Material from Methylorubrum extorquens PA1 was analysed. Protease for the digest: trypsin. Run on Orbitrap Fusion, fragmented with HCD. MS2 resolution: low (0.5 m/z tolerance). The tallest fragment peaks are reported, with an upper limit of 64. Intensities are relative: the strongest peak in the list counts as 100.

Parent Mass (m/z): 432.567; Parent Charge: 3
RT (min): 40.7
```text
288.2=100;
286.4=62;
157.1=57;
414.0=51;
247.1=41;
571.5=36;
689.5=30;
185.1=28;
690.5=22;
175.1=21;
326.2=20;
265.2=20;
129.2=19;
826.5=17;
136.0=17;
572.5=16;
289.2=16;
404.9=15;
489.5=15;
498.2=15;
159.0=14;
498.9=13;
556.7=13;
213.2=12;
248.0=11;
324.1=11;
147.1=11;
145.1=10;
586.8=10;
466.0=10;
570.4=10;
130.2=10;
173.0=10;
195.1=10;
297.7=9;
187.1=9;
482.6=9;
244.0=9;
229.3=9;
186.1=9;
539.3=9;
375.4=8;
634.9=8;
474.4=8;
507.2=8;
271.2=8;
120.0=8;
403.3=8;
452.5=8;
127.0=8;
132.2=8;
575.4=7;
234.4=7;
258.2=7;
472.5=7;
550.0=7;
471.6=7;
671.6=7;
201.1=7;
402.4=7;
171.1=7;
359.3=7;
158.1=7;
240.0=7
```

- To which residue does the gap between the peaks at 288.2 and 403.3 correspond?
  Spacing 115.1 -> aspartate (D), residue mass 115.0.

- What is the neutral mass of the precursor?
  With 1.00728 as the proton mass, (m/z − 1.00728) × 3 = 1294.679 Da.

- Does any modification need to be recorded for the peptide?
  No reportable modification.

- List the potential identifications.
  ALVWHGTQDIR - 99%

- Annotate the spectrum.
  y(2)+ (288.2); a(2)+ or y(1)-H2O+ (157.1); y(7)++ (414.0); y(6)+ (689.5); b(2)+ (185.1); y(1)+ (175.1); y(7)+ (826.5); imm. W (159.0); y(9)++ (556.7); y(8)++ (507.2); y(2)-NH3+ (271.2); y(3)+ (403.3)

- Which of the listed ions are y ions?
  y1, y2, y3, y6, y7, y8 and y9.